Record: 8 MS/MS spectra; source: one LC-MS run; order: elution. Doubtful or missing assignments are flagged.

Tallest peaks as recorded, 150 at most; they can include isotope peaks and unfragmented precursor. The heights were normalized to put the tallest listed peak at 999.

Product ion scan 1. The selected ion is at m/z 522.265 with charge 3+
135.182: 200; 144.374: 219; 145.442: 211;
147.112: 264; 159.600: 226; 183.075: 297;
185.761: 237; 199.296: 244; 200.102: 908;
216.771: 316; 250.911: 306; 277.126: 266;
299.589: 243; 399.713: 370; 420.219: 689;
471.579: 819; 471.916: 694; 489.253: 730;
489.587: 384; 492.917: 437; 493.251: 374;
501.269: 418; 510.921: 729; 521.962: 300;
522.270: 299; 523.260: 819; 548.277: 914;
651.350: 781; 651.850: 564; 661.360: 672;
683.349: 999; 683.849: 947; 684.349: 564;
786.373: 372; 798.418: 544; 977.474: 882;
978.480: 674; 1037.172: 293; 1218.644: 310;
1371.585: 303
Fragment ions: no ion series assigned
Assignment: no peptide assigned

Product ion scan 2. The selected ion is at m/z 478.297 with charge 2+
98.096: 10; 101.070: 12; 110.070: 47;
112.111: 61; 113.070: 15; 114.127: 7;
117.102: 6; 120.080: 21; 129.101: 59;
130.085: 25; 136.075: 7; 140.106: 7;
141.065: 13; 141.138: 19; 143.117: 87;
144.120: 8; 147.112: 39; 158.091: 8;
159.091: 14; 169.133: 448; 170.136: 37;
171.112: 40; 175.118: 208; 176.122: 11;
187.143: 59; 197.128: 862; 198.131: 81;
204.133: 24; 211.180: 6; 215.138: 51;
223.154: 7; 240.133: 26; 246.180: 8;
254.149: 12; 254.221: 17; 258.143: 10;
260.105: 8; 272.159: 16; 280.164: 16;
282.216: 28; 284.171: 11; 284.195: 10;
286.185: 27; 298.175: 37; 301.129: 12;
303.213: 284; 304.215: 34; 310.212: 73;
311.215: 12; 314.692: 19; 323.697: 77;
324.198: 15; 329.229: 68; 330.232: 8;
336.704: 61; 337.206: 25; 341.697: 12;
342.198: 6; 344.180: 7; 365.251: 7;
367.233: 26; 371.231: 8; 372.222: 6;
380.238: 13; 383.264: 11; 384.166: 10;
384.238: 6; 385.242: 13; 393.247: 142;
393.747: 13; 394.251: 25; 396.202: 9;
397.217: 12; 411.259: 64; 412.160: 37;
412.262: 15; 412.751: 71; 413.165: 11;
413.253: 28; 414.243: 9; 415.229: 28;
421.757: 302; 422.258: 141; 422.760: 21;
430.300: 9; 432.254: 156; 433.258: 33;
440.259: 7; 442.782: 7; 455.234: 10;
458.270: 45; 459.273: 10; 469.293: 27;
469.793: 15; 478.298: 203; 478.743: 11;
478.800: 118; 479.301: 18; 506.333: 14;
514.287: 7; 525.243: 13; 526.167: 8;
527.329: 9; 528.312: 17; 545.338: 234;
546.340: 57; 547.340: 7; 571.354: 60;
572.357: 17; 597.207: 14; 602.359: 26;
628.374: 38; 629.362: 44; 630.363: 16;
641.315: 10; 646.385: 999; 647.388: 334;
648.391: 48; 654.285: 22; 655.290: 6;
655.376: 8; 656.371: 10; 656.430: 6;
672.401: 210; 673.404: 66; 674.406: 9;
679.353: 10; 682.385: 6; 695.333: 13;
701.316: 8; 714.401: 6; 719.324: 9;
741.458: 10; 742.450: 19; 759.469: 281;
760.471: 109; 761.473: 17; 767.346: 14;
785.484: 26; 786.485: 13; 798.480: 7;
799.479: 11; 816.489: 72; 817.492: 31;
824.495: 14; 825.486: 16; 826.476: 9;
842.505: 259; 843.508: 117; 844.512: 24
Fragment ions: no ion series assigned
Assignment: unknown

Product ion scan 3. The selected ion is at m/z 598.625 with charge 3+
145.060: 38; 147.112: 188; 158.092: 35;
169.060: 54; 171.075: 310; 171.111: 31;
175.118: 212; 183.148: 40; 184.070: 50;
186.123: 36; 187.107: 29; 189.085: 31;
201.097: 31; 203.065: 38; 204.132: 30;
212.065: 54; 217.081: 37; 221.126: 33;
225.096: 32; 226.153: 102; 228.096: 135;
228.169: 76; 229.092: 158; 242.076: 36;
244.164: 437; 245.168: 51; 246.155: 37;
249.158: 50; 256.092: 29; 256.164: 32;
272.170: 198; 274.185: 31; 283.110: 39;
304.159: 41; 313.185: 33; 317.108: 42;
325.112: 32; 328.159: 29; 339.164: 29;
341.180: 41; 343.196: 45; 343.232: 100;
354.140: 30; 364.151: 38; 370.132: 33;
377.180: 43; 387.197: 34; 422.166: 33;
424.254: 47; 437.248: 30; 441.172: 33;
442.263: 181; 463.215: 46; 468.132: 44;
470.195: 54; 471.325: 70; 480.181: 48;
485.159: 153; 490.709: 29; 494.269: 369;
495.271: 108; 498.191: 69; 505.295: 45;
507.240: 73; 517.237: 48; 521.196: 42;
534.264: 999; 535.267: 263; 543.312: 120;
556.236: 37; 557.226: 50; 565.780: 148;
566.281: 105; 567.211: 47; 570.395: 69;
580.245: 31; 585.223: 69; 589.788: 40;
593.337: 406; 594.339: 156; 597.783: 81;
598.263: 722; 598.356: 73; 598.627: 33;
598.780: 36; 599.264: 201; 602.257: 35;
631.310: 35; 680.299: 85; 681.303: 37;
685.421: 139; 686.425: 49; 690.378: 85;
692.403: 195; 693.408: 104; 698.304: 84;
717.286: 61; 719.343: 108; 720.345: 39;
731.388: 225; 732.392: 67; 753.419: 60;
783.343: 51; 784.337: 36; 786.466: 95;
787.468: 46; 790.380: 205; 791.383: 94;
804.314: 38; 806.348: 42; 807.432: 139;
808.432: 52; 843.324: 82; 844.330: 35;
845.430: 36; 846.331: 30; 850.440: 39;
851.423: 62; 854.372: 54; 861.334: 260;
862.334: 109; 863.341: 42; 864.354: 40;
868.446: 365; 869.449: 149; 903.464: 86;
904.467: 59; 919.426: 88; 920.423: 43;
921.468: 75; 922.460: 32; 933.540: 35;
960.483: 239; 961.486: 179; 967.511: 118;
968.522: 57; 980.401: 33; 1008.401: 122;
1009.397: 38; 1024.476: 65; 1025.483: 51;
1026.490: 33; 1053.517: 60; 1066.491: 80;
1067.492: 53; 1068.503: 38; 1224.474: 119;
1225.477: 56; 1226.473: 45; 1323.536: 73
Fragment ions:
mz,ion
147.112,y1 +K
244.164,y2 +P
343.232,y3 +V
471.325,y4 +K
570.395,y5 +V
685.421,y6 +D
786.466,y7 +T
933.540,y8 +F
145.060,b2 +GS
498.191,b5 +DTH
585.223,b6 +S
698.304,b7 +L
861.334,b8 +M[Dioxidation]
1008.401,b9 +F
1224.474,b11 +TD
1323.536,b12 +V
226.153,y2-H2O
242.076,b3-H2O
480.181,b5-H2O
567.211,b6-H2O
680.299,b7-H2O
843.324,b8-H2O
422.166,b8-H2O++
470.195,a5
557.226,a6
980.401,a9
598.627,parent+++
343.196,int. DVK
354.140,int. DTH
364.151,int. SLM[Dioxidation]
441.172,int. SDTH
442.263,int. DVKV
463.215,int. FTDV
245.168,y2 isotope
681.303,b7-H2O isotope
686.425,y6 isotope
787.468,y7 isotope
844.330,b8-H2O isotope
862.334,b8 isotope
863.341,b8 2nd isotope
1009.397,b9 isotope
1225.477,b11 isotope
1226.473,b11 2nd isotope
Assignment: GSDTHSLM[Dioxidation]FTDVKVPK
Probability correct: 0.90

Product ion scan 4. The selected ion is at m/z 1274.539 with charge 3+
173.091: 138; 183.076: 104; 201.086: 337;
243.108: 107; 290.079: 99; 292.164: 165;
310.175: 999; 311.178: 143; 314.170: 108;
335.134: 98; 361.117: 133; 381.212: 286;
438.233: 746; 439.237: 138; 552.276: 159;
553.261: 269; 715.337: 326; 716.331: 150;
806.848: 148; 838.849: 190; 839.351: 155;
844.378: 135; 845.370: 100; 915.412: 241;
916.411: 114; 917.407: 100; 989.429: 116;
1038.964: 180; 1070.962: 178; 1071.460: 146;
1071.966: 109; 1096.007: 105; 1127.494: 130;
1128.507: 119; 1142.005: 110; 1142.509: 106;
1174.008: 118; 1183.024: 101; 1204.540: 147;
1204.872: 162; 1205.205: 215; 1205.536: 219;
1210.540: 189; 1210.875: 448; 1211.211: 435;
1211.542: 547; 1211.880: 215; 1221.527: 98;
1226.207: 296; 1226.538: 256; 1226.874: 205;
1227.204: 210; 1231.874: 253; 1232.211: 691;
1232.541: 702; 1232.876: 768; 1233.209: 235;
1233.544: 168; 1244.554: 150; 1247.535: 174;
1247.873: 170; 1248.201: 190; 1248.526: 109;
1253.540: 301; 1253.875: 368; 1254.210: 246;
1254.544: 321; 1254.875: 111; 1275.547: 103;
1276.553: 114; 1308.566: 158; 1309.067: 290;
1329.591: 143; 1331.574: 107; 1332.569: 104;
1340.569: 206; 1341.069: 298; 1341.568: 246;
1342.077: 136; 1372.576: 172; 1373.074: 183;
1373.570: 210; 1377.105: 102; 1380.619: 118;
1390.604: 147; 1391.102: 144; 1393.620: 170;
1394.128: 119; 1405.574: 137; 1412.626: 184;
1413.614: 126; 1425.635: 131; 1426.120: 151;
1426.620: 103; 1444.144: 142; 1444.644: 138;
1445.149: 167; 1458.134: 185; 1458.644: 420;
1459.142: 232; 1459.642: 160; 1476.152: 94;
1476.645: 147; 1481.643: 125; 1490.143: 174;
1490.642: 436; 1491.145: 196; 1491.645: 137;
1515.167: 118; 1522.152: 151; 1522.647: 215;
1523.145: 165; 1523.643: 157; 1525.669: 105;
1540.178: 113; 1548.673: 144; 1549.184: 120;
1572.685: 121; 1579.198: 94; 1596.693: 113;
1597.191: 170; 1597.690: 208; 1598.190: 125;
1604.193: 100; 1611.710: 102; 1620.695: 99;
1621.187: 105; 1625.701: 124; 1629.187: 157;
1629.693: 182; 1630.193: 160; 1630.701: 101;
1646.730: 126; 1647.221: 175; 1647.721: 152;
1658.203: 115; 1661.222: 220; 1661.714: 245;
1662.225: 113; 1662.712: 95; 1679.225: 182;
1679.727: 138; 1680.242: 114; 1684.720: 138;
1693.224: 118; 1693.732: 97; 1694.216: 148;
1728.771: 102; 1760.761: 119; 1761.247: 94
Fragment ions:
mz,ion
310.175,y2 +YK
381.212,y3 +A
438.233,y4 +G
552.276,y5 +N
715.337,y6 +Y
844.378,y7 +E
915.412,y8 +A
1329.591,y12
201.086,b2 +EA
314.170,b3 +I
292.164,y2-H2O
1412.626,y13-CH4SO
1572.685,y14-NH3
183.076,b2-H2O
173.091,a2
243.108,int. NGA
335.134,int. YNG
361.117,int. C[Carbamidomethyl]EA
311.178,y2 isotope
439.237,y4 isotope
916.411,y8 isotope
917.407,y8 2nd isotope
Assignment: EAIC[Carbamidomethyl]EAM[Dioxidation]SEEMRRDESIYLM[Oxidation]GEEVAEYNGAYK
Probability correct: 0.15
Other candidates: EAIC[Carbamidomethyl]EAM[Dioxidation]SEEM[Oxidation]RRDESIYLMGEEVAEYNGAYK 0.15; EAIC[Carbamidomethyl]EAMSEEM[Dioxidation]RRDESIYLM[Oxidation]GEEVAEYNGAYK 0.05; anything else 0.65

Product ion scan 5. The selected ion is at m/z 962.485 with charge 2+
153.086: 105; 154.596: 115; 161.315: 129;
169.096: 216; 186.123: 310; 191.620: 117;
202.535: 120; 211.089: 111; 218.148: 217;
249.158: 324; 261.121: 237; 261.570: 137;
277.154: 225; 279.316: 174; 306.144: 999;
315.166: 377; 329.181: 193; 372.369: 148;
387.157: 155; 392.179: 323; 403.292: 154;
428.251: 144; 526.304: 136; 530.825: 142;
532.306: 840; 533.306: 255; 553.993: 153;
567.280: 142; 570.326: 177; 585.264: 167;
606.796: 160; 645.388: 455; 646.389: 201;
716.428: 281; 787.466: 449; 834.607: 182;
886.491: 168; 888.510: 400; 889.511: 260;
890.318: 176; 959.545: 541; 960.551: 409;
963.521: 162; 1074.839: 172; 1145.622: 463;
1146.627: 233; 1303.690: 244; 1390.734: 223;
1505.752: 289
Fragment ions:
mz,ion
218.148,y2 +AK
532.306,y4 +K[Carbamidomethyl]E
645.388,y5 +I
716.428,y6 +A
787.466,y7 +A
888.510,y8 +T
959.545,y9 +A
1145.622,y10 +W
1303.690,y12 +GT
1390.734,y13 +S
1505.752,y14 +D
306.144,b3 +AAY
329.181,y3-H2O
249.158,int. YL-CO
277.154,int. YL
315.166,int. K[Carbamidomethyl]E
392.179,int. YLD
428.251,int. IK[Carbamidomethyl]E
533.306,y4 isotope
646.389,y5 isotope
889.511,y8 isotope
960.551,y9 isotope
1146.627,y10 isotope
Assignment: AAYLDSGTWATAAIK[Carbamidomethyl]EAK
Probability correct: 0.75
Other candidates: anything else 0.25

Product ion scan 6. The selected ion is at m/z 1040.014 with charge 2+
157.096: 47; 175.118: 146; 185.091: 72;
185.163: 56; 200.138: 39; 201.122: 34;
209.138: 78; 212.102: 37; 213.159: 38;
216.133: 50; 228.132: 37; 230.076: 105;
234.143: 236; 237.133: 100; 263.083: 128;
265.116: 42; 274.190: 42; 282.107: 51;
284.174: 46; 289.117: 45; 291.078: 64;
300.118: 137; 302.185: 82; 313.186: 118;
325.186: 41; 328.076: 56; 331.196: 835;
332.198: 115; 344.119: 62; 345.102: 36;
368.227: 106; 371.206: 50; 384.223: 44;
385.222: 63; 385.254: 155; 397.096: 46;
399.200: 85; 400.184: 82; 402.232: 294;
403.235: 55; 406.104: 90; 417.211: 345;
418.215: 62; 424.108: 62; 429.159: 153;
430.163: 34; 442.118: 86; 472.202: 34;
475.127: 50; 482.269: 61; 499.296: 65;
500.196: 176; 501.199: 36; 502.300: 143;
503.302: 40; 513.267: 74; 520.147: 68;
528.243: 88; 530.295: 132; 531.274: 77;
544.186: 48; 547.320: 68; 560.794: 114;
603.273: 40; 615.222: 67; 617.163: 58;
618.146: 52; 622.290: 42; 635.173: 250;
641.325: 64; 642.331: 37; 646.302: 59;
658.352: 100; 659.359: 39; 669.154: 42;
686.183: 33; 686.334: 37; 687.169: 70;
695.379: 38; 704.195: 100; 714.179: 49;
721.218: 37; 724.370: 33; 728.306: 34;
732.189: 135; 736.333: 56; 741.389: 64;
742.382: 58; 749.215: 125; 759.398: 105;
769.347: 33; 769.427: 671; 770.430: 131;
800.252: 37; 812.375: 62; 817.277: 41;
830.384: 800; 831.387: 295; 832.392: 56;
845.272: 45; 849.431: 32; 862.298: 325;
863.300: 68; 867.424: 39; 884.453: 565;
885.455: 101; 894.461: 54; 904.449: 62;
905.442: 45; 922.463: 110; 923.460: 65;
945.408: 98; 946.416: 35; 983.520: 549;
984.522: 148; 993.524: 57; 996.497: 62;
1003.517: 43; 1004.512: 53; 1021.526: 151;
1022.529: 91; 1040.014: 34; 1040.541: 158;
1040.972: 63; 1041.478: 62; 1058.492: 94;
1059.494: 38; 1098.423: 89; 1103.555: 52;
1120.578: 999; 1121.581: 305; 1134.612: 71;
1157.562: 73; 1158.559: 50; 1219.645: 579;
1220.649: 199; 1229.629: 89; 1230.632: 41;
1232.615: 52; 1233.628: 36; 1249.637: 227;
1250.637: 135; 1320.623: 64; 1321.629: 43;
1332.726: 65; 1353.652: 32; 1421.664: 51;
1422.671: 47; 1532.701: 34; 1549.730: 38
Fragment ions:
mz,ion
234.143,y2 +SK
331.196,y3 +P
402.232,y4 +A
531.274,y5 +E
646.302,y6 +D
830.384,y8 +PS
945.408,y9 +D
1058.492,y10 +L
1157.562,y11 +V
1320.623,y12 +Y
1421.664,y13 +T
1549.730,y14 +Q
302.185,b2 +[Delta:H(2)C(2)]-KF
417.211,b3 +D
530.295,b4 +I
658.352,b5 +Q
759.398,b6 +T
922.463,b7 +Y
1021.526,b8 +V
1134.612,b9 +L
1249.637,b10 +D
216.133,y2-H2O
313.186,y3-H2O
384.223,y4-H2O
812.375,y8-H2O
1532.701,y14-NH3
284.174,b2-H2O
399.200,b3-H2O
400.184,b3-NH3
513.267,b4-NH3
641.325,b5-NH3
741.389,b6-H2O
904.449,b7-H2O
1003.517,b8-H2O
1004.512,b8-NH3
1232.615,b10-NH3
274.190,a2
502.300,a4
894.461,a7
1040.014,parent++
282.107,int. DPS-H2O
300.118,int. DPS
429.159,int. PSDE
500.196,int. PSDEA
332.198,y3 isotope
403.235,y4 isotope
418.215,b3 isotope
430.163,int. PSDE isotope
501.199,int. PSDEA isotope
503.302,a4 isotope
642.331,b5-NH3 isotope
659.359,b5 isotope
831.387,y8 isotope
832.392,y8 2nd isotope
923.460,b7 isotope
946.416,y9 isotope
1022.529,b8 isotope
1059.494,y10 isotope
1158.559,y11 isotope
1233.628,b10-NH3 isotope
1250.637,b10 isotope
1321.629,y12 isotope
1422.671,y13 isotope
Assignment: [Delta:H(2)C(2)]-KFDIQTYVLDPSDEAPSK
Probability correct: 0.85
Other candidates: anything else 0.15

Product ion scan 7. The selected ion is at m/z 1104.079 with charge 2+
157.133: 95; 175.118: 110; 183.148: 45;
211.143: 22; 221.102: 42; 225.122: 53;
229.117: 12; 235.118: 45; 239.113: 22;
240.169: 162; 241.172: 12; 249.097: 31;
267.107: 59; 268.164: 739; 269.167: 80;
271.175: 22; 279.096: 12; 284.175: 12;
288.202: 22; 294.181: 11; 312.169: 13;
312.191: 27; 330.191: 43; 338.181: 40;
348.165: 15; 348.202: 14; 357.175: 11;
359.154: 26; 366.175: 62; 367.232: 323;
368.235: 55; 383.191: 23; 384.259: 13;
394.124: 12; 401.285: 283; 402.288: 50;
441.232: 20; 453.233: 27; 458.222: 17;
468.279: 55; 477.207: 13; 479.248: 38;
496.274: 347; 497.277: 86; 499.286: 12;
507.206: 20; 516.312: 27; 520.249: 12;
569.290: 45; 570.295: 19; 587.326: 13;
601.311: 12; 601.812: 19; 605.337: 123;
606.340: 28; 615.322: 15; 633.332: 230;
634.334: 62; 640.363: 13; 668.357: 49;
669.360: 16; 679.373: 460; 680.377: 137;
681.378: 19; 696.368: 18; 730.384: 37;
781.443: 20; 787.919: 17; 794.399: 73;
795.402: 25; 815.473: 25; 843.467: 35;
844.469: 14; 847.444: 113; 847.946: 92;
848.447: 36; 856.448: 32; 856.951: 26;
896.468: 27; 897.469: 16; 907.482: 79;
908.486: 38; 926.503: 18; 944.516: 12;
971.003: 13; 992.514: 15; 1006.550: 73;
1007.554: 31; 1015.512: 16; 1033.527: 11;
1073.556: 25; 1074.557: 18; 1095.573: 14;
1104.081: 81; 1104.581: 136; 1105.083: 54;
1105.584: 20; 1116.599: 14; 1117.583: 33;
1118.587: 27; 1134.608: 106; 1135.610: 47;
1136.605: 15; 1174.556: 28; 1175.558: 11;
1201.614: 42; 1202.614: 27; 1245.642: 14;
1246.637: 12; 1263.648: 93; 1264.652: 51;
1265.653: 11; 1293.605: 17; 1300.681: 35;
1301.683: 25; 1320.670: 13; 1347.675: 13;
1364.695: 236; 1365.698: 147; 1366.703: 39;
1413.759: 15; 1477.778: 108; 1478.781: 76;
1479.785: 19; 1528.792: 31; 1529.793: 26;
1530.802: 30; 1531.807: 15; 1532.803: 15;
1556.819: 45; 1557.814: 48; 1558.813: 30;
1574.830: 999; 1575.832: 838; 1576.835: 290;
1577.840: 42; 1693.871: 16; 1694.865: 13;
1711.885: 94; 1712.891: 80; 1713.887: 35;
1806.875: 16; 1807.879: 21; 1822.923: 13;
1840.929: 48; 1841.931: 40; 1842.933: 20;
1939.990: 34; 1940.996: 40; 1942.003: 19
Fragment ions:
mz,ion
175.118,y1 +R
288.202,y2 +I
401.285,y3 +L
516.312,y4 +D
679.373,y5 +Y
794.399,y6 +D
907.482,y7 +I
1006.550,y8 +V
1134.608,y9 +Q
1263.648,y10 +E
1364.695,y11 +T
1477.778,y12 +I
1574.830,y13 +P
787.919,y13++
1711.885,y14 +H
856.448,y14++
1840.929,y15 +E
1939.990,y16 +V
268.164,b2 +[Delta:H(2)C(2)]-IQ
367.232,b3 +V
496.274,b4 +E
633.332,b5 +H
730.384,b6 +P
843.467,b7 +I
944.516,b8 +T
1073.556,b9 +E
1201.614,b10 +Q
601.311,b10++
1300.681,b11 +V
1413.759,b12 +I
1528.792,b13 +D
1806.875,b15 +YD
271.175,y2-NH3
384.259,y3-NH3
499.286,y4-NH3
1116.599,y9-H2O
1117.583,y9-NH3
1245.642,y10-H2O
1347.675,y11-NH3
1556.819,y13-H2O
1557.814,y13-NH3
1693.871,y14-H2O
847.444,y14-H2O++
1822.923,y15-H2O
479.248,b4-NH3
615.322,b5-H2O
926.503,b8-H2O
240.169,a2
468.279,a4
605.337,a5
815.473,a7
1095.573,parent-NH3++
1104.081,parent++
183.148,int. PI-CO
211.143,int. PI
229.117,int. VE
235.118,int. HP
239.113,int. EH-CO
249.097,int. EH-H2O
267.107,int. EH
279.096,int. DY
294.181,int. PIT-H2O
312.191,int. PIT
348.165,int. VEH-H2O
348.202,int. HPI
357.175,int. QVE
359.154,int. TEQ
366.175,int. VEH
394.124,int. DYD
441.232,int. PITE
458.222,int. TEQV
507.206,int. IDYD
569.290,int. PITEQ
668.357,int. PITEQV
241.172,a2 isotope
269.167,b2 isotope
368.235,b3 isotope
402.288,y3 isotope
497.277,b4 isotope
570.295,int. PITEQ isotope
606.340,a5 isotope
634.334,b5 isotope
669.360,int. PITEQV isotope
680.377,y5 isotope
681.378,y5 2nd isotope
795.402,y6 isotope
844.469,b7 isotope
847.946,y14-H2O++ isotope
848.447,y14-H2O++ 2nd isotope
856.951,y14++ isotope
908.486,y7 isotope
1007.554,y8 isotope
1074.557,b9 isotope
1104.581,parent++ isotope
1105.083,parent++ 2nd isotope
1105.584,parent++ 3rd isotope
1118.587,y9-NH3 isotope
1135.610,y9 isotope
1136.605,y9 2nd isotope
1202.614,b10 isotope
1246.637,y10-H2O isotope
1264.652,y10 isotope
1265.653,y10 2nd isotope
1301.683,b11 isotope
1365.698,y11 isotope
1366.703,y11 2nd isotope
1478.781,y12 isotope
1479.785,y12 2nd isotope
1529.793,b13 isotope
1530.802,b13 2nd isotope
1531.807,b13 3rd isotope
1558.813,y13-NH3 isotope
1575.832,y13 isotope
1576.835,y13 2nd isotope
1577.840,y13 3rd isotope
1694.865,y14-H2O isotope
1712.891,y14 isotope
1713.887,y14 2nd isotope
1807.879,b15 isotope
1841.931,y15 isotope
1842.933,y15 2nd isotope
1940.996,y16 isotope
1942.003,y16 2nd isotope
Assignment: [Delta:H(2)C(2)]-IQVEHPITEQVIDYDLIR
Probability correct: 0.85
Other candidates: anything else 0.15

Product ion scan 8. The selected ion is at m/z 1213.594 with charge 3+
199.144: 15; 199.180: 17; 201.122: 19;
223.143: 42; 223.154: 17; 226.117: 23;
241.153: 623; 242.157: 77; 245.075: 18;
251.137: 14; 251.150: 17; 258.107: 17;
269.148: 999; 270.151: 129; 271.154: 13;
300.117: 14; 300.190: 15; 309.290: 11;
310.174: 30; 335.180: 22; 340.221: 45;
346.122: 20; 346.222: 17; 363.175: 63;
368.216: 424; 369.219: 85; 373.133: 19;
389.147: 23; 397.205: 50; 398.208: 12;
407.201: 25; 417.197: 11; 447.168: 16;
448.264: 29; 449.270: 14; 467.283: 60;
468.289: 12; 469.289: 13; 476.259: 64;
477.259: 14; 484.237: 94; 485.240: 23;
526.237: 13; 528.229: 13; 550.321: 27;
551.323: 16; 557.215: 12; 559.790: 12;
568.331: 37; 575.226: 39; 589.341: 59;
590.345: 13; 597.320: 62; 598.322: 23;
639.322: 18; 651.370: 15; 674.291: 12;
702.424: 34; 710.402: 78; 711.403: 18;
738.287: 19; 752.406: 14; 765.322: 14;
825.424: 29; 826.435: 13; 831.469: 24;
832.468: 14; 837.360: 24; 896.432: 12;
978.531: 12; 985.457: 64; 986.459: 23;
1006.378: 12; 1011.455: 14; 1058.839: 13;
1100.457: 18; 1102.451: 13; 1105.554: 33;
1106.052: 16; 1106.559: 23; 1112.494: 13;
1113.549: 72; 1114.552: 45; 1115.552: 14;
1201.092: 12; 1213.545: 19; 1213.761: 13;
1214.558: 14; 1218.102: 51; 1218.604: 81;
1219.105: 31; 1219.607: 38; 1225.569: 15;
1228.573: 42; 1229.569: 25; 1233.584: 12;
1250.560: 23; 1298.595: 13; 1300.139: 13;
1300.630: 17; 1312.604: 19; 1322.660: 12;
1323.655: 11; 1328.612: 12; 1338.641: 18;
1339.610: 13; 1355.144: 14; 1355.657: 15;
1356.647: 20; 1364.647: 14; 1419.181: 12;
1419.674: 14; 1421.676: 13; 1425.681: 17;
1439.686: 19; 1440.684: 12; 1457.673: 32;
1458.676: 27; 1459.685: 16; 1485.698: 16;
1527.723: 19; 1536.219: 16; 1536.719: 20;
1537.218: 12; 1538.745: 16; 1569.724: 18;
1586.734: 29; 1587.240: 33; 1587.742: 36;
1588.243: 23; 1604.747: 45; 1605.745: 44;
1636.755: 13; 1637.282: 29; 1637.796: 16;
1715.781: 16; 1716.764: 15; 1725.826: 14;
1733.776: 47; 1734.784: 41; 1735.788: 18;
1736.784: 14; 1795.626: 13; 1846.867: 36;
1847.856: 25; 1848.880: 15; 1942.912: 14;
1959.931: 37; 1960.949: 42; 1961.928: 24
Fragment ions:
mz,ion
310.174,y2 +YK
397.205,y3 +S
484.237,y4 +S
597.320,y5 +L
710.402,y6 +L
825.424,y7 +D
985.457,y8 +C[Carbamidomethyl]
1113.549,y9 +K
1228.573,y10 +D
1356.647,y11 +Q
1457.673,y12 +T
1604.747,y13 +F
1733.776,y14 +E
1846.867,y15 +I
1959.931,y16 +L
1105.554,y18++ +HI
1218.102,y20++ +PQ
1485.698,y24++
1536.219,y25++ +T
1586.734,y26++ +T
269.148,b2 +[Delta:H(2)C(2)]-EL
368.216,b3 +V
467.283,b4 +V
568.331,b5 +T
1338.641,y11-H2O
1339.610,y11-NH3
1439.686,y12-H2O
1715.781,y14-H2O
1942.912,y16-NH3
1355.144,y22-NH3++
1419.181,y23-H2O++
1527.723,y25-NH3++
251.137,b2-H2O
550.321,b5-H2O
651.370,b6-H2O
241.153,a2
340.221,a3
199.144,int. VV
201.122,int. VT
223.154,int. HI-CO
226.117,int. PQ
245.075,int. DE
251.150,int. HI
258.107,int. EQ
300.190,int. VVT
346.122,int. TDE
363.175,int. PQH
373.133,int. DEQ
389.147,int. C[Carbamidomethyl]DL
417.197,int. VTTD
447.168,int. TTDE
476.259,int. PQHI
526.237,int. YPQH
589.341,int. PQHIL
702.424,int. PQHILI
242.157,a2 isotope
270.151,b2 isotope
271.154,b2 2nd isotope
369.219,b3 isotope
398.208,y3 isotope
468.289,b4 isotope
477.259,int. PQHI isotope
485.240,y4 isotope
551.323,b5-H2O isotope
590.345,int. PQHIL isotope
598.322,y5 isotope
711.403,y6 isotope
986.459,y8 isotope
1106.052,y18++ isotope
1106.559,y18++ 2nd isotope
1114.552,y9 isotope
1115.552,y9 2nd isotope
1218.604,y20++ isotope
1219.105,y20++ 2nd isotope
1219.607,y20++ 3rd isotope
1229.569,y10 isotope
1355.657,y22-NH3++ isotope
1419.674,y23-H2O++ isotope
1440.684,y12-H2O isotope
1458.676,y12 isotope
1459.685,y12 2nd isotope
1536.719,y25++ isotope
1537.218,y25++ 2nd isotope
1587.240,y26++ isotope
1587.742,y26++ 2nd isotope
1588.243,y26++ 3rd isotope
1605.745,y13 isotope
1734.784,y14 isotope
1735.788,y14 2nd isotope
1736.784,y14 3rd isotope
1847.856,y15 isotope
1960.949,y16 isotope
Assignment: [Delta:H(2)C(2)]-ELVVTTDEQYPQHILIEFTQDKC[Carbamidomethyl]DLLSSYK
Probability correct: 0.90

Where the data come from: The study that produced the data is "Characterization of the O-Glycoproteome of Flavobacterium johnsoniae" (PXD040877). The sample was sourced from Flavobacterium johnsoniae UW101. The sample: strain: UW101; material: soluble fraction; extract: SDS-PAGE gel bands, trypsin digest. The proteins had been digested by trypsin. Spectrometer: Orbitrap Fusion Lumos.